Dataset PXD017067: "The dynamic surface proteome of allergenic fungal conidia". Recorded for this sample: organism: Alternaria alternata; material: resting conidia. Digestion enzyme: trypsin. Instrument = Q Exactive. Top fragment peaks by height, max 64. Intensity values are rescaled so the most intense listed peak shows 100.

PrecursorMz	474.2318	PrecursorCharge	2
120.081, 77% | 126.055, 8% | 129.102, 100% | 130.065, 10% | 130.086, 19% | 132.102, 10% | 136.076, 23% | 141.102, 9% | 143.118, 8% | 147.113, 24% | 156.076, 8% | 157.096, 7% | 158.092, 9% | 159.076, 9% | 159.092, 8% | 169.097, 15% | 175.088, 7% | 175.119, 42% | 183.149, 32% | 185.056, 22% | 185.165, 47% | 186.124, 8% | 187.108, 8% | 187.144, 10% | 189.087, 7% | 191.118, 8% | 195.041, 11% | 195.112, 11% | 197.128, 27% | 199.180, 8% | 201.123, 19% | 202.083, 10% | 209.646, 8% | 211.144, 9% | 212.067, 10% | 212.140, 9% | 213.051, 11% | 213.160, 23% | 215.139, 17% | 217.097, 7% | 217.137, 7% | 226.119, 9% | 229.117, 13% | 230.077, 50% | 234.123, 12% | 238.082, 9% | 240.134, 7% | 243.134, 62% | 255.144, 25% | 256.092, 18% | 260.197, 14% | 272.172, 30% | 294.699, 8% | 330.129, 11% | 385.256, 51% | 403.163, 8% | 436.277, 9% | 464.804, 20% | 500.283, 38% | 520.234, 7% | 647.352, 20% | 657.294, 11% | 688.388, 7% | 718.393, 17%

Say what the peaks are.
120.081  immonium F
158.092  y1-NH3
175.119  y1
202.083  a2
212.067  b2-H2O
213.051  b2-NH3
230.077  b2
255.144  y2-NH3
272.172  y2
385.256  y3
500.283  y4
647.352  y5
718.393  y6

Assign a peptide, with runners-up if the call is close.
DNAFDIPR
Match probability: 99%

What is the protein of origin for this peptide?
Uncharacterized protein (AA0117_g6518, A0A177DJJ2, Alternaria alternata), residues 49 to 56.

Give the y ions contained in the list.
y1, y2, y3, y4, y5 and y6.

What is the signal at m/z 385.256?
Peak at m/z 385.256, assigned y3: the last 3 residues (IPR), charge 1+.

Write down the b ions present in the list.
b2.